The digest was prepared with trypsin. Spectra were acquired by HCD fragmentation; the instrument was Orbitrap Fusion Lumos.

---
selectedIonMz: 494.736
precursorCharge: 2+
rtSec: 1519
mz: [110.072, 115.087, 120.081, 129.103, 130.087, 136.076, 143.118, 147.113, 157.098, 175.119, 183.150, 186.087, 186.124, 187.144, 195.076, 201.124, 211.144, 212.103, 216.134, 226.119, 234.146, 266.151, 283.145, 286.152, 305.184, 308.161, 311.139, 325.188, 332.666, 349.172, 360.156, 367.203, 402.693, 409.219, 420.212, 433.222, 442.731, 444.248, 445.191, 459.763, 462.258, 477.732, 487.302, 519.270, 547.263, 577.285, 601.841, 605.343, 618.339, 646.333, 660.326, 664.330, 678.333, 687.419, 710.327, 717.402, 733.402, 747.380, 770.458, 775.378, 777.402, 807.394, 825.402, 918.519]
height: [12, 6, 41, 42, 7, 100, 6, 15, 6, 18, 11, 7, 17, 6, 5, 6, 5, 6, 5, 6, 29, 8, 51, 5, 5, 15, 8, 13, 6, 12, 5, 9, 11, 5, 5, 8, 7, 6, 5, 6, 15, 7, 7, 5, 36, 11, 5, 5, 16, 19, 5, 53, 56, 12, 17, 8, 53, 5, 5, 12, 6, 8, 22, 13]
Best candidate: YFTDLDSK
Probability: 99%
Chemical formula: C45H65N9O16 | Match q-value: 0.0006 | Neutral mass: 987.457 Da | Order not shown by the fragments: none
Peak identities: immonium F at 120.08; y1-H2O at 129.10; y1-NH3 at 130.09; immonium Y at 136.08; y1 at 147.11; y2-H2O at 216.13; y2 at 234.15; a2 at 283.15; b2 at 311.14; y3 at 349.17; y4-H2O at 444.25; internal TDLD at 445.19; y4 at 462.26; y5 at 577.29; y6-H2O at 660.33; y6 at 678.33; y7-H2O at 807.39; y7 at 825.40